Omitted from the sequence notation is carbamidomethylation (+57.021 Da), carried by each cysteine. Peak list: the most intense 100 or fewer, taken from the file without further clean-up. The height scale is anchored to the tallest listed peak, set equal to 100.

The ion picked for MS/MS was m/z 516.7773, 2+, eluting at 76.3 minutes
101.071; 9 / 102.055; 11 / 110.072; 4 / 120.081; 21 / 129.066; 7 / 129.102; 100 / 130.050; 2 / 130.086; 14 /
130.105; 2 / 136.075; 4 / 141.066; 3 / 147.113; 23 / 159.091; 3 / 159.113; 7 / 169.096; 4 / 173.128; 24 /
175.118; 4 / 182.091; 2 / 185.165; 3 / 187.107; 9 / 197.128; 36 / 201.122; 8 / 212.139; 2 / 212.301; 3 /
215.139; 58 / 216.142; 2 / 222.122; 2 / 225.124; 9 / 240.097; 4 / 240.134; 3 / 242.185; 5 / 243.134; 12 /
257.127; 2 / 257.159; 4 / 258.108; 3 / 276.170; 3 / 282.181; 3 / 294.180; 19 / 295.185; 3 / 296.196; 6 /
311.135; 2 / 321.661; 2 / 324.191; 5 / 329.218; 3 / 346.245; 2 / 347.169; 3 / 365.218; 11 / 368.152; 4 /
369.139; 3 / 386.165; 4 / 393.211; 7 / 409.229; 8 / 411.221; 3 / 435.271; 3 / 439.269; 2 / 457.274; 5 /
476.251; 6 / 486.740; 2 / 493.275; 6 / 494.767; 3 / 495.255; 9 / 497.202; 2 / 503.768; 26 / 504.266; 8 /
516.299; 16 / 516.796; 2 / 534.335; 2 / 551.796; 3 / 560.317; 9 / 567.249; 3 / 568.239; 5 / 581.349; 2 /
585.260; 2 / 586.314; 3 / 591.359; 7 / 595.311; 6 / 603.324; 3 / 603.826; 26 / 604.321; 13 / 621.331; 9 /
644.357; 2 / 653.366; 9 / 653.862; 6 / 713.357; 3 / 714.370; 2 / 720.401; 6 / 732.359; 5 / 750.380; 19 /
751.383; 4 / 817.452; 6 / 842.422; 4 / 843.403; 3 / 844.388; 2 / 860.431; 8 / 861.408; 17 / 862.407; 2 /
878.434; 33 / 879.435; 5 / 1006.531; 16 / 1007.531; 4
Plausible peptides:
#1 GASPEGVFLR (good, 90%)
Formula: C46H73N13O14
Theoretical neutral mass: 1031.5400 Da
Mass error: +0.1 ppm
Share of listed intensity explained: 10%
Bond coverage: 7 of 9
Protein match: Golgi-specific brefeldin A-resistance guanine nucleotide exchange factor 1 (Gbf1, Q6DFZ1)
Residues: 907-916
Taxon: Mus musculus
Neutral mass: 1031.540 Da
Annotated peaks: 120.081 (imm. F) | 102.055 (imm. E) | 101.071 (a2) | 409.229 (y7^2+) | 129.066 (b2) | 591.359 (y5) | 817.452 (y7) | 720.401 (y6) | 175.118 (y1) | 435.271 (y3) | 534.335 (y4)
Probable co-eluting peptide: ELVSLKQEQQAFK, 3+, precursor 516.62. Ions: 147.113 (y1) | 243.134 (b2) | 294.180 (y2) | 365.218 (y3) | 493.275 (y4) | 621.331 (y5) | 750.380 (y6) | 878.434 (y7) | 1006.531 (y8)

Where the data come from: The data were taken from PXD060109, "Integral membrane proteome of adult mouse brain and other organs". Taxon: Mus musculus. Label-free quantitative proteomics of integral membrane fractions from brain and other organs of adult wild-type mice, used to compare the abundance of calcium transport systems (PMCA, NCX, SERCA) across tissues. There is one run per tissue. The sample: genotype: wild type; material: intestine; extract: integral membrane fraction (carbonate-extracted); time: adult. Protease used: trypsin.